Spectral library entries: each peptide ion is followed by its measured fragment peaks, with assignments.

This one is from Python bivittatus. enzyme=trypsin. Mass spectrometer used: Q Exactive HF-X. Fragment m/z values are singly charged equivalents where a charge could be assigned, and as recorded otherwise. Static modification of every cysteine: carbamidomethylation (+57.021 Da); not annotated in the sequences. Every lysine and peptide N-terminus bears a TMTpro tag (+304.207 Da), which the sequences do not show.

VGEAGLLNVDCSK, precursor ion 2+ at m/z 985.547
add_peak(110.072, 177) add_peak(138.055, 439) add_peak(173.150, 170) add_peak(175.119, 241)
add_peak(179.170, 207) add_peak(230.170, 1361) add_peak(232.177, 292) add_peak(233.180, 609)
add_peak(305.214, 1317) [intact tag] add_peak(323.225, 305) add_peak(376.288, 1048) [a1] add_peak(388.288, 394)
add_peak(390.303, 241) add_peak(404.283, 2297) [b1] add_peak(418.299, 558) add_peak(451.320, 1346) [y1]
add_peak(461.304, 488) [b2] add_peak(531.383, 290) add_peak(538.352, 840) [y2] add_peak(562.352, 365) [a3]
add_peak(590.347, 1621) [b3] add_peak(633.389, 204) [a4] add_peak(661.384, 1172) [b4] add_peak(698.382, 2312) [y3]
add_peak(718.405, 1331) [b5] add_peak(777.446, 294) add_peak(803.494, 610) [a6] add_peak(813.409, 1813) [y4]
add_peak(831.489, 1846) [b6] add_peak(912.479, 781) [y5] add_peak(929.451, 327) add_peak(944.573, 1277) [b7]
add_peak(952.509, 450) add_peak(968.465, 181) add_peak(1026.521, 1726) [y6] add_peak(1058.615, 1161) [b8]
add_peak(1139.605, 1219) [y7] add_peak(1149.578, 272) add_peak(1157.684, 812) [b9] add_peak(1252.692, 312) [y8]
add_peak(1272.711, 1230) [b10] add_peak(1292.766, 176) add_peak(1309.710, 942) [y9] add_peak(1380.748, 793) [y10]
add_peak(1432.746, 256) [b11] add_peak(1519.787, 197) [b12] add_peak(1548.806, 241) [y12-H2O] add_peak(1566.812, 1323) [y12]
add_peak(1597.889, 418) add_peak(1657.849, 187) add_peak(1665.878, 200) add_peak(1737.925, 229)
add_peak(1740.928, 359) add_peak(1744.878, 1400) add_peak(1748.892, 177) add_peak(1749.907, 248)
add_peak(1790.937, 197) add_peak(1792.934, 311) add_peak(1796.950, 483) add_peak(1808.951, 2651)
add_peak(1813.967, 5479) add_peak(1905.014, 2605) add_peak(1952.071, 960) add_peak(1970.093, 10000) [parent]
Conf.: 0.99